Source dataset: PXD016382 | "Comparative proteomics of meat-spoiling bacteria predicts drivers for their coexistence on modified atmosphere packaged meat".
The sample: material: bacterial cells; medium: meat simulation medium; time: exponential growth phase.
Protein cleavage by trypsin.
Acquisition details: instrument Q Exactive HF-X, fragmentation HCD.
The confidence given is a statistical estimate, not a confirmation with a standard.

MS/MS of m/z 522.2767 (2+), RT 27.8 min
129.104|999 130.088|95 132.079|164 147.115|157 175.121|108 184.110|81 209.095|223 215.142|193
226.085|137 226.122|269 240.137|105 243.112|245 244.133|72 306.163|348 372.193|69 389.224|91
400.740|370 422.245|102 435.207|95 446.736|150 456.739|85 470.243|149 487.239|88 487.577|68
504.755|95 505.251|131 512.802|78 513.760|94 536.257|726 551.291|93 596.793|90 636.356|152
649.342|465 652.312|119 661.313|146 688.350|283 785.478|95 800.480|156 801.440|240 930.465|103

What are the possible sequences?
NQLHEAGFK (very strong, 99%)

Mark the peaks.
129.104 y1-H2O
130.088 y1-NH3
147.115 y1
226.085 b2-NH3
243.112 b2
422.245 y4
456.739 y8-NH3²⁺
513.760 precursor-NH3²⁺
551.291 y5
688.350 y6
801.440 y7
Probably mixed in: NKENADDKITEMR, charge 3, m/z 521.93; its peaks: y1 175.121, y2 306.163, b3 372.193, y3 435.207, y4 536.257, y5 649.342